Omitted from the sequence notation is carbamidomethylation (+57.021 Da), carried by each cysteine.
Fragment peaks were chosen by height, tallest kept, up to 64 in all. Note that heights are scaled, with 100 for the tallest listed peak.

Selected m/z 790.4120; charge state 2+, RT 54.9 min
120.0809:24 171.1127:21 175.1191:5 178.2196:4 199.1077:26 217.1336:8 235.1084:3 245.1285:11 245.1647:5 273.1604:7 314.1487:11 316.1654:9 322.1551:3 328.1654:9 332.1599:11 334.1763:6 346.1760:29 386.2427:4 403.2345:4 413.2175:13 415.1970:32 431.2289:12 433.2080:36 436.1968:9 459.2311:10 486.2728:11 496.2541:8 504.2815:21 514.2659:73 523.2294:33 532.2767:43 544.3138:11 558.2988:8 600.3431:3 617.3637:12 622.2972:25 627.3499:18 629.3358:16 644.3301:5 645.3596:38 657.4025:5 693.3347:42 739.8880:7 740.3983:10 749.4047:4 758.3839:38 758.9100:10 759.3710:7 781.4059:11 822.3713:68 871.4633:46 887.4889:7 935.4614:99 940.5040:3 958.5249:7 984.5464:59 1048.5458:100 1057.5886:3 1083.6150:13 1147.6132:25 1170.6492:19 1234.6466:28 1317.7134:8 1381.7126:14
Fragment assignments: 120.08 = imm. F, 171.11 = a2, 175.12 = y1, 199.11 = b2, 217.13 = int PF-CO, 235.11 = int FS, 245.13 = int PF, 314.15 = int PFS-H2O, 316.17 = int FSV-H2O, 322.16 = y2, 328.17 = b3-H2O, 332.16 = int PFS, 334.18 = int FSV, 346.18 = b3, 415.20 = b4-H2O, 431.23 = int PFSV, 433.21 = b4, 436.20 = y3, 459.23 = y8-H2O++, 504.28 = a5, 514.27 = b5-H2O, 523.23 = y4, 532.28 = b5, 544.31 = int PFSVI, 558.30 = y5-CH4SO, 617.36 = a6, 622.30 = y5, 627.35 = b6-H2O, 629.34 = y6-CH4SO, 645.36 = b6, 657.40 = int PFSVII, 693.33 = y6, 739.89 = y13++, 740.40 = y13++ 13C, 758.38 = y7-CH4SO, 781.41 = p-H2O++, 822.37 = y7, 871.46 = y8-CH4SO, 887.49 = b8, 935.46 = y8, 958.52 = b9, 984.55 = y9-CH4SO, 1048.55 = y9, 1057.59 = b10, 1083.62 = y10-CH4SO, 1147.61 = y10, 1170.65 = y11-CH4SO, 1234.65 = y11, 1317.71 = y12-CH4SO, 1381.71 = y12
Interpretation: TPFSVIIEAVSNM[+15.9949]R
Posterior probability: 99%
Runners-up: -
Chemical formula: C69H114N18O22S
Monoisotopic mass: 1578.8076 Da
Precursor error: +1.2 ppm
Explained intensity: 93%

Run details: The measurements used Orbitrap Fusion ETD as the mass spectrometer and HCD for fragmentation. Sample: chemically synthesised peptides.